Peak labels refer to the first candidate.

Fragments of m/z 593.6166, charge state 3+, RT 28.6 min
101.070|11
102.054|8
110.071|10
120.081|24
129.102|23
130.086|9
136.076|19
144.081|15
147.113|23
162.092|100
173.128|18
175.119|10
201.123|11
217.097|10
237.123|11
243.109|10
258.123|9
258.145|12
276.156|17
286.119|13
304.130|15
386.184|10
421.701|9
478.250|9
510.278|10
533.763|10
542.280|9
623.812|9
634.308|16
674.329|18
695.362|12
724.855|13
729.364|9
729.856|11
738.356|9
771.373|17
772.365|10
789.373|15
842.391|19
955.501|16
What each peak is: [(147.113, "y1"), (276.156, "y2"), (634.308, "y6"), (771.373, "y7"), (386.184, "y7^2+"), (842.391, "y8"), (421.701, "y8^2+"), (955.501, "y9"), (478.250, "y9^2+"), (542.280, "y10^2+"), (623.812, "y11^2+"), (674.329, "y12^2+"), (738.356, "y13^2+"), (304.130, "b2"), (129.102, "y1-18"), (130.086, "y1-17"), (258.145, "y2-18"), (533.763, "y10-17^2+"), (729.364, "y13-18^2+"), (729.856, "y13-17^2+"), (286.119, "b2-18"), (162.092, "a1"), (243.109, "int(NQ)"), (101.070, "imm Q"), (102.054, "imm E"), (110.071, "imm H"), (120.081, "imm F"), (136.076, "imm Y")]
First choice: [Acetyl]-FNQTYQLAHGTAEEK
Posterior probability: 99%
Source protein: Tubulin--tyrosine ligase-like protein 12 (TTLL12, Q14166) | Position in protein: 173-187 | Observed mass: 1777.828 Da | Order not fixed by the main ion series: F1-N2, G10-E13

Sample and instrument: Sample origin: Homo sapiens. Digestion of the proteins employed trypsin. Peptides were fragmented with HCD.